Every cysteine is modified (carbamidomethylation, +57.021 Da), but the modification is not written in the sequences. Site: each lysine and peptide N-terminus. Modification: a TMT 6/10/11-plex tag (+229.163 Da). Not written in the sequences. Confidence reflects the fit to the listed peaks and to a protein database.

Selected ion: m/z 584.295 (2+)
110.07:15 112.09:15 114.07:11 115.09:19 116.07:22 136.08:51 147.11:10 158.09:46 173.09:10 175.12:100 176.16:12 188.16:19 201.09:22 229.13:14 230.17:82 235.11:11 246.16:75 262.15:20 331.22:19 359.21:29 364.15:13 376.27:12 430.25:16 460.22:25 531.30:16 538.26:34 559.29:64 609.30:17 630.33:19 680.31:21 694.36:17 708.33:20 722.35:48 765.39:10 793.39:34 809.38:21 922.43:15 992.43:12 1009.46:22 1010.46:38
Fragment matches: y1 = 175.12, tag ion = 230.17, y2 = 246.16, b3 = 559.29, immonium Y = 136.08, b4 = 722.35, y1-NH3 = 158.09, b5 = 793.39, b1 = 359.21, internal AE = 201.09, y7 = 809.38, a1 = 331.22, a4 = 694.36, y5 = 609.30, a3 = 531.30, b2 = 430.25, immonium R-NH3 = 112.09, b6 = 922.43, y2-NH3 = 229.13, internal AEY = 364.15, internal YA = 235.11, a5 = 765.39, internal AE-CO = 173.09
What it could be:
  EAEYAEAR, 0.99
Modified residues: only the fixed ones
Theoretical neutral mass: 1166.5771 Da
Explained intensity: 69%
Backbone bonds with an ion: 7 of 7
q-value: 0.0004
Protein's organism: Homo sapiens
Observed mass: 1166.575 Da
Order not fixed by the main ion series: none

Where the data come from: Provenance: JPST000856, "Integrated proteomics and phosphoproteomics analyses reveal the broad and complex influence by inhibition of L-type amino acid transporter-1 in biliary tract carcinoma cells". Sample species: Homo sapiens. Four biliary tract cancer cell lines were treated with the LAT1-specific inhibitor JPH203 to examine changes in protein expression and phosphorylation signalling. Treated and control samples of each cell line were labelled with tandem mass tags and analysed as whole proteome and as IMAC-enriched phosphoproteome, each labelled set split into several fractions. Recorded for this sample: strain: KKU-100; material: biliary tract cancer cells; extract: whole proteome. enzyme=trypsin. Analysis was carried out on Q Exactive.